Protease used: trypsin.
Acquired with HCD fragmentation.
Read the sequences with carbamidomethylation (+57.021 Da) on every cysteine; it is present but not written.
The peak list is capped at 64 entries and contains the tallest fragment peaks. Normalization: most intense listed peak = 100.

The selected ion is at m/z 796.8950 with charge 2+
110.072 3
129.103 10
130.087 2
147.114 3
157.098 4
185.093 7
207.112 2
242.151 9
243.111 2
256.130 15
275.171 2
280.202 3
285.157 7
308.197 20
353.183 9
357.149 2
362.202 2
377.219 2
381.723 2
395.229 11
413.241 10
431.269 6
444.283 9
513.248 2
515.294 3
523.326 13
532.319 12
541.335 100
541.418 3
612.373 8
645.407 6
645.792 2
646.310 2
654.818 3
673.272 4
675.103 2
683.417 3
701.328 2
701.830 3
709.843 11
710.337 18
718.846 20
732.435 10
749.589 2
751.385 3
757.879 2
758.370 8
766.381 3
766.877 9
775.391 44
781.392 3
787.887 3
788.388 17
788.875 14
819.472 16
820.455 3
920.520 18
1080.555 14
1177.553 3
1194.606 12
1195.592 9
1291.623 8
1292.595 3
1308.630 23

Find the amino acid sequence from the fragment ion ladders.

The neutral mass calculated from the precursor m/z 796.8950 and charge 2+ is 1591.775 Da.

y ladder, starting at 19.018 for water plus a proton, read from the C-terminus:
y1 147.114: +128.096 = K
y2 275.171: +128.057 = Q
y3 431.269: +156.098 = R
y4 532.319: +101.050 = T
y5 645.407: +113.088 = L/I
y6 732.435: +87.028 = S
y7 819.472: +87.037 = S
y8 920.520: +101.048 = T
y9 1080.555: +160.035 = C(+57.02)
y10 1194.606: +114.051 = N
y11 1308.630: +114.024 = N
Last y ion to MH+: 284.15 = maybe Q + R; order not shown

We read the b series from the N-terminus, starting from a proton (1.007):
b 157.098: +156.091 = maybe R, or G + V; order not shown
b 285.157: +128.059 = Q
b 513.248: +228.091 = maybe M + P, or N + N; order not shown
b 673.272: +160.024 = C(+57.02)

These singly charged ions give only part of the sequence: {156.091}QNNCTSSLTRQK. Each L may be isoleucine.

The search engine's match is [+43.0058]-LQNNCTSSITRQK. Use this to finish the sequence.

Gap 156.091 -> [+43.0058]-L (156.090)
Calculated mass 1591.774 Da; observed 1591.775 Da.

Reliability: 99%
Peak identities: y11 (1308.630) | y12++ (718.846) | y12-NH3++ (710.337) | y8 (920.520) | parent-NH3++ (788.388) | y7 (819.472) | y9 (1080.555) | y10 (1194.606) | y4 (532.319) | y12-H2O++ (709.843) | a1 (129.103) | y6 (732.435) | y11-NH3 (1291.623) | b2 (285.157) | y3 (431.269) | y5 (645.407) | b5 (673.272) | b1 (157.098) | y1 (147.114) | parent-H2O++ (787.887) | y11++ (654.818) | y10-NH3 (1177.553) | y4-NH3 (515.294) | b4 (513.248) | y11-NH3++ (646.310) | y2 (275.171) | y1-NH3 (130.087) | internal-QN (243.111)